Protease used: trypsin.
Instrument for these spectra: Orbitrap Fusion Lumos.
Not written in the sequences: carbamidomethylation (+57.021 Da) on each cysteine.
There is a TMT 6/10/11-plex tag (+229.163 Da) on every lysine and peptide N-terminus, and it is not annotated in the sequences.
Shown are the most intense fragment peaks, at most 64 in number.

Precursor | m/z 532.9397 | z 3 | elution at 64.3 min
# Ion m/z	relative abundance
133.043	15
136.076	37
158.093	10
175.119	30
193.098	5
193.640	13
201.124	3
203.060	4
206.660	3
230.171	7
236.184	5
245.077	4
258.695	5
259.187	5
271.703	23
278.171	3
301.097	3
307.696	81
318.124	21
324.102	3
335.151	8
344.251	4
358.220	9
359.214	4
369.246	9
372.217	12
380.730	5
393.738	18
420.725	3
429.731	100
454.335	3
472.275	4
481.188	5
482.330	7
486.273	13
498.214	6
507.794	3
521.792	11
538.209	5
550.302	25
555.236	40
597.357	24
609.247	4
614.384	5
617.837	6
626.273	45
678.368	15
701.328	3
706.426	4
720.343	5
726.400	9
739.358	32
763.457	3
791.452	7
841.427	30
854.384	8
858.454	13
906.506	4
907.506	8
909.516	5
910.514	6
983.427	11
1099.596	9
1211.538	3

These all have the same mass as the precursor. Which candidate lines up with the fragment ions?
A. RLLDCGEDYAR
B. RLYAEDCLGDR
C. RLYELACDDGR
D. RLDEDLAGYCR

RLDEDLAGYCR (D). Matched b and y ion counts: 3 for A, 3 for B, 4 for C and 19 for D.

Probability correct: 0.99
Fragment annotation: 133.043 = imm(C(cam)); 136.076 = imm(Y); 158.093 = y1-NH3; 175.119 = y1; 193.640 = b1^2+; 230.171 = tag ion; 245.077 = int(DE); 307.696 = b3^2+; 318.124 = y2-NH3; 324.102 = int(YC); 335.151 = y2; 372.217 = b4^2+; 420.725 = b5-H2O^2+; 429.731 = b5^2+; 481.188 = y3-NH3; 482.330 = b2-NH3; 486.273 = b6^2+; 498.214 = y3; 521.792 = b7^2+; 538.209 = y4-NH3; 550.302 = b8^2+; 555.236 = y4; 597.357 = b3-NH3; 609.247 = y5-NH3; 614.384 = b3; 626.273 = y5; 726.400 = b4-NH3; 739.358 = y6; 841.427 = b5-NH3; 854.384 = y7; 858.454 = b5; 983.427 = y8; 1099.596 = b8; 1211.538 = y10